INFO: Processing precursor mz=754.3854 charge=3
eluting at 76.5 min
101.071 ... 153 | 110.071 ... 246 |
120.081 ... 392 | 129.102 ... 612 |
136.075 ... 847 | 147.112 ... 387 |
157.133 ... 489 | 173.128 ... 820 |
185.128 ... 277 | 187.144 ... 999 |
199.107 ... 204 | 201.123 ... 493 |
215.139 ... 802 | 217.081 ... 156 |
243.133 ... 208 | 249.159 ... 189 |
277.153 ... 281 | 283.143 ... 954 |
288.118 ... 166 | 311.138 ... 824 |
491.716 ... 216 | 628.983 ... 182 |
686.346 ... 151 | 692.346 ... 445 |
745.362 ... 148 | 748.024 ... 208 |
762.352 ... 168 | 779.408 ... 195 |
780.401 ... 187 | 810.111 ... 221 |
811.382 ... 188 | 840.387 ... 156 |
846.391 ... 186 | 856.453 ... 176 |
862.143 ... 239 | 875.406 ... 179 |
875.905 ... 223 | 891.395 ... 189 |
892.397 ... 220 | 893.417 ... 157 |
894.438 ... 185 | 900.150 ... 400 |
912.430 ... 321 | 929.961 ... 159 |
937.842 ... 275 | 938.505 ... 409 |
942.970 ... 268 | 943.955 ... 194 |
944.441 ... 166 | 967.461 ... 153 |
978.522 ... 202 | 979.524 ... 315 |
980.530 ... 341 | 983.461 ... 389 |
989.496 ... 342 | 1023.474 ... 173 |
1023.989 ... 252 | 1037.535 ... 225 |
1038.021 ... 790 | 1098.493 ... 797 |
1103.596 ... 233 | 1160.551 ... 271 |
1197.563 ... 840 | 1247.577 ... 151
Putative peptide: TLLELNTQTSPFSLHSC(cam)GQK
Assignment confidence: fairly confident
Alternative assignments: nothing close
PTMs: carbamidomethylation on C17; Monoisotopic mass: 2260.1158 Da; Precursor mass error: +8.2 ppm; Precursor neutral mass: 2260.134 Da
Annotated peaks: {"a2+": 187.144, "b2+": 215.139, "y1-H2O+": 129.102, "imm. F": 120.081, "y1+": 147.112, "y10+": 1160.551, "y18++": 1023.989, "imm. H": 110.071, "y7-H2O+": 811.382, "y15++": 846.391, "imm. Q": 101.071, "y17++": 967.461, "y11+": 1247.577}
Likely also present: YFVDATDEGYTVK (2+), giving b2+ 311.138, y8+ 912.430, y9+ 983.461, y10+ 1098.493, y11+ 1197.563

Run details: Protein digestion was performed with trypsin. Instrument: Orbitrap Exploris 480; fragmentation: HCD.